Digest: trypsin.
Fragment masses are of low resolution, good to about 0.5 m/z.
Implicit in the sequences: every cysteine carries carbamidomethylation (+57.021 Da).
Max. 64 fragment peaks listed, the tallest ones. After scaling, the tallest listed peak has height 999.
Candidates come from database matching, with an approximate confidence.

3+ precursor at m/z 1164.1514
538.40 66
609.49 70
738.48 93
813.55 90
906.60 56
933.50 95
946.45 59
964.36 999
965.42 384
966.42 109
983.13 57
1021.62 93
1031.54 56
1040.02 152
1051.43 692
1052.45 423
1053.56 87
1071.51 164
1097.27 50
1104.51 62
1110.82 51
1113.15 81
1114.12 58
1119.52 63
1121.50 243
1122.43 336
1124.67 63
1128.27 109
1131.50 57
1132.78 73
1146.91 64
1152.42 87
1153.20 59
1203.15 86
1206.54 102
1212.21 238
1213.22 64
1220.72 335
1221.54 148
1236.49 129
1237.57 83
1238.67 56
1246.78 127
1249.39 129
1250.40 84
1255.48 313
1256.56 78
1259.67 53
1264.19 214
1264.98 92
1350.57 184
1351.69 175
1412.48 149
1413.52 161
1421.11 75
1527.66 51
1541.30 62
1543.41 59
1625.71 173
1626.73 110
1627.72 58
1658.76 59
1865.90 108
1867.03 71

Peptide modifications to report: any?
The answer is no.

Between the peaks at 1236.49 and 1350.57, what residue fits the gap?
The residue matching the gap of 114.08 is asparagine (N), residue mass 114.04.

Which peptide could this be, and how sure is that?
SEGDFDHWFGAYNVGEDDVNNASPEEAEAYR 0.99

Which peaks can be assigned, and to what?
538.40  y4
738.48  y6
813.55  b14++
906.60  b16++
933.50  y17++
964.36  y8
965.42  y8 M+1
983.13  y18++
1021.62  b18++
1040.02  y19++
1051.43  y9
1052.45  y9 M+1
1104.51  y10-H2O
1121.50  y20++ or b9
1122.43  y10
1128.27  b20++
1220.72  b22++
1236.49  y11
1237.57  y11 M+1
1249.39  b11
1250.40  b11 M+1
1255.48  b23-H2O++ or b23-NH3++
1264.19  b23++
1350.57  y12
1351.69  y12 M+1
1412.48  b12
1413.52  b12 M+1
1421.11  y25++
1625.71  b14
1626.73  b14 M+1
1658.76  b30++